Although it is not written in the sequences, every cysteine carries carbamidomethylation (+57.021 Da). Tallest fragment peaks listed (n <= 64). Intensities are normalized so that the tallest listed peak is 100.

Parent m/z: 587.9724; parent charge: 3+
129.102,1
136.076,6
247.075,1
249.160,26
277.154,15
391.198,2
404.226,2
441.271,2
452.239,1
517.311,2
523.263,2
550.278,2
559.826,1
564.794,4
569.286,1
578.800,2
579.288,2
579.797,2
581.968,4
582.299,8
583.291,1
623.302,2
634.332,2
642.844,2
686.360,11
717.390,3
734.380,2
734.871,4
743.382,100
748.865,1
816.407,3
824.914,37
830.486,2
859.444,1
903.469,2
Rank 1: IYNSRPQWEALQTR, 99%
Modifications: none; Chemical formula: C78H120N24O23; Precursor mass error: -0.3 ppm; Share of listed intensity explained: 94%; Bonds covered: 9 of 13; Precursor neutral mass: 1760.895 Da; Stretches of unproven order: P6-Q7, E9-A10, Q12-R14
Annotated peaks:
| m/z | ion |
|---|---|
| 404.226 | y3 +QTR |
| 517.311 | y4 +L |
| 717.390 | y6 +EA |
| 903.469 | y7 +W |
| 452.239 | y7++ |
| 564.794 | y9++ +PQ |
| 642.844 | y10++ +R |
| 686.360 | y11++ +S |
| 743.382 | y12++ +N |
| 824.914 | y13++ +Y |
| 550.278 | y13+++ |
| 277.154 | b2 +IY |
| 391.198 | b3 +N |
| 634.332 | b5 +SR |
| 859.444 | b7 +PQ |
| 523.263 | b8++ +W |
| 623.302 | b10++ +EA |
| 734.380 | y12-H2O++ |
| 816.407 | y13-NH3++ |
| 734.871 | b12-H2O++ |
| 249.160 | a2 |
| 581.968 | precursor-H2O+++ |
| 582.299 | precursor-NH3+++ |
| 136.076 | imm Y |

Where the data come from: The sample: run type: standard. Fragmentation: HCD. Origin: chemical peptide synthesis.